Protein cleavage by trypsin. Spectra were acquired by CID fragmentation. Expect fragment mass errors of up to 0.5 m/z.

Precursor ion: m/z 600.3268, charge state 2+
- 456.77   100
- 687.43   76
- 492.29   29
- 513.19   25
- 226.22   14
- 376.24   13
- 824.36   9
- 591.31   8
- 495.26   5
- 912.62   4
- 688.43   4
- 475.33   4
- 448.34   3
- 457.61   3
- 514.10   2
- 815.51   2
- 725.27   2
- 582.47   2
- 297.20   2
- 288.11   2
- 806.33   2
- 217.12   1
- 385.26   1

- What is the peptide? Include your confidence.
    TDAPQPDVK[+229.1629] [0.99]

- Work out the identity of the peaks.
  376.24 = y1 +K[+229.1629] | 475.33 = y2 +V | 687.43 = y4 +PD | 815.51 = y5 +Q | 912.62 = y6 +P | 456.77 = y6^2 | 492.29 = y7^2 +A | 217.12 = b2 +TD | 288.11 = b3 +A | 385.26 = b4 +P | 513.19 = b5 +Q | 725.27 = b7 +PD | 824.36 = b8 +V | 495.26 = b5-H2O | 806.33 = b8-H2O | 591.31 = prec-H2O^2 | 514.10 = b5 isotope | 688.43 = y4 isotope

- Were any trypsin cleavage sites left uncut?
  Zero missed sites.